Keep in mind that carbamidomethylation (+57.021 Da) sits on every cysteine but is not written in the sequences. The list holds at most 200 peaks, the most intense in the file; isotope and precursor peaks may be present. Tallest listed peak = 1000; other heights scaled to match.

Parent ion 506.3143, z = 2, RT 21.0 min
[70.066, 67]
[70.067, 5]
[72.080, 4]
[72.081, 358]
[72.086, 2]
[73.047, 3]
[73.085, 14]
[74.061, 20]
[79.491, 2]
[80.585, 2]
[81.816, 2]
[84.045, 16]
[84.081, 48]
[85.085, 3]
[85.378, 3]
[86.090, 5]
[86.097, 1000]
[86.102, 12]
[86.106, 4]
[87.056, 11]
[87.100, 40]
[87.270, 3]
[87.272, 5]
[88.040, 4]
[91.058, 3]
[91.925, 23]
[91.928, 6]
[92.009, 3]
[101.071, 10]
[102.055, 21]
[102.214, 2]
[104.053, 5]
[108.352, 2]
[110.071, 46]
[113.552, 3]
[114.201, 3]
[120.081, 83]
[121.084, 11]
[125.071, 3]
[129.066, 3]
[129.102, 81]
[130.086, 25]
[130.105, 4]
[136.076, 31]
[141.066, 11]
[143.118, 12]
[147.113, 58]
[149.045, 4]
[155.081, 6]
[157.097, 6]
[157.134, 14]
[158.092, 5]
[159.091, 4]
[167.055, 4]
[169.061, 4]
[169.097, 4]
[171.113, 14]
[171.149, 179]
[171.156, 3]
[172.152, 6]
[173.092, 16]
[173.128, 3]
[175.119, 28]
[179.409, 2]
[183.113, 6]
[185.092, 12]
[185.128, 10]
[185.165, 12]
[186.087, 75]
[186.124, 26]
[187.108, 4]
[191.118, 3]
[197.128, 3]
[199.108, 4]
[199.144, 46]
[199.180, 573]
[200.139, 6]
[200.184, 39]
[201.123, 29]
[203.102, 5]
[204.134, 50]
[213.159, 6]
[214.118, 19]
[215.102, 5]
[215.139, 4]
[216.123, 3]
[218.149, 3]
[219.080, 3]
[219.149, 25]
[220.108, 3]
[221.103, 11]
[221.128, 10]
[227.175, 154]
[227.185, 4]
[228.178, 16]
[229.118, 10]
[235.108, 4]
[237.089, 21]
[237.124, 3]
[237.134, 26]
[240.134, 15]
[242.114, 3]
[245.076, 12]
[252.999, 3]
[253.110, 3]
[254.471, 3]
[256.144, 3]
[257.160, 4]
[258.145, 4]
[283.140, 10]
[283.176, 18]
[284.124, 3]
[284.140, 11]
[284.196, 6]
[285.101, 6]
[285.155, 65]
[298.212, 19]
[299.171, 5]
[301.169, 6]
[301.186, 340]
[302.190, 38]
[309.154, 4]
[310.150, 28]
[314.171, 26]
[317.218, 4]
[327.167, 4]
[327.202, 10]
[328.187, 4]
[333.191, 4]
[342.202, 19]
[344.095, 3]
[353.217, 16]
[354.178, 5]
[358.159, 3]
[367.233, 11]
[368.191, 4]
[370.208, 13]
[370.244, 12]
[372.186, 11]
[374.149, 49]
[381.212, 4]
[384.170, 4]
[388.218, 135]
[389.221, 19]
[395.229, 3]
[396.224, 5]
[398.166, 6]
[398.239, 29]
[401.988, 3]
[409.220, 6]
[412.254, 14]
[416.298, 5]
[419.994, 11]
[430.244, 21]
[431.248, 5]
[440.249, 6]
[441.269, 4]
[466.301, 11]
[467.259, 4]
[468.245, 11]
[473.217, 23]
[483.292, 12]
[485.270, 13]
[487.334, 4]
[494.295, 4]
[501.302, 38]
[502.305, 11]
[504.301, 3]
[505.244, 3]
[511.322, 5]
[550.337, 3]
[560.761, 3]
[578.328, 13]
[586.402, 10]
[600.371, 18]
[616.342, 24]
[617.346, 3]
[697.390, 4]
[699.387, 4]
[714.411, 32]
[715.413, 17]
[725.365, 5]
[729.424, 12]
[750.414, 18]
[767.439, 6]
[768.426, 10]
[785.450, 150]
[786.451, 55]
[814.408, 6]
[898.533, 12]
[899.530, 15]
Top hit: LIANVLSPGK 0.99
Calculated mass: 1010.6124 Da
Precursor mass error: +1.6 ppm
Matched intensity: 72%
Bond coverage: 9 of 9
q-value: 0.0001
From protein: Transcription termination/antitermination protein NusA (nusA, B5Y929)
Position in protein: 279-288
Precursor neutral mass: 1010.614 Da
Identified fragments:
* 86.097 = Imm-L/I
* 199.180 = a2
* 72.081 = Imm-V
* 301.186 = y3
* 227.175 = b2
* 785.450 = y8
* 388.218 = y4
* 129.102 = y1-H2O
* 186.087 = internal AN
* 70.066 = Imm-P
* 285.155 = internal ANV
* 147.113 = y1
* 786.451 = y8+i
* 204.134 = y2
* 84.081 = Imm-K-NH3
* 200.184 = a2+i
* 501.302 = y5
* 302.190 = y3+i
* 714.411 = y7
* 201.123 = internal LS
* 398.239 = internal IANV
* 186.124 = y2-H2O
* 130.086 = y1-NH3
* 389.221 = y4+i
* 214.118 = internal NV
* 298.212 = b3
* 600.371 = y6
* 283.176 = y3-H2O
* 715.413 = y7+i
* 228.178 = b2+i
* 73.085 = Imm-V+i
* 157.134 = internal IA-CO
* 412.254 = b4
* 370.208 = y4-H2O
* 483.292 = y5-H2O
* 185.092 = internal SP
* 898.533 = y9
* 185.165 = internal VL-CO
* 87.056 = Imm-N
* 502.305 = y5+i
* 768.426 = y8-NH3
* 327.202 = internal NVL
* 185.128 = internal IA
* 157.097 = internal SP-CO
* 183.113 = internal LS-H2O
* 213.159 = internal VL
* 155.081 = internal PG
* 767.439 = y8-H2O
* 158.092 = internal AN-CO
* 511.322 = b5
* 299.171 = internal IAN
* 697.390 = y7-NH3
* 187.108 = y2-NH3
* 130.105 = y1-H2O+i
* 494.295 = b5-NH3
* 242.114 = internal SPG
* 85.085 = Imm-K-NH3+i
* 395.229 = b4-NH3
* 173.128 = internal LS-CO

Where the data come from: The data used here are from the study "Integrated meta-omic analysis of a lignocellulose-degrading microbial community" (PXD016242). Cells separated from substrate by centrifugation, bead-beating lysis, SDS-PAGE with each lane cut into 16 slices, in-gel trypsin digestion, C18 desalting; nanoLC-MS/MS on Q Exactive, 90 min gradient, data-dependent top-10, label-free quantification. Experimental condition: organism: SEM1b microbial consortium (Ruminiclostridium thermocellum, Coprothermobacter proteolyticus, Methanothermobacter thermautotrophicus and others); material: cells from culture; medium: spruce cellulose medium; time: 13 h. For digestion, trypsin was used. Instrument and fragmentation method: Q Exactive, HCD.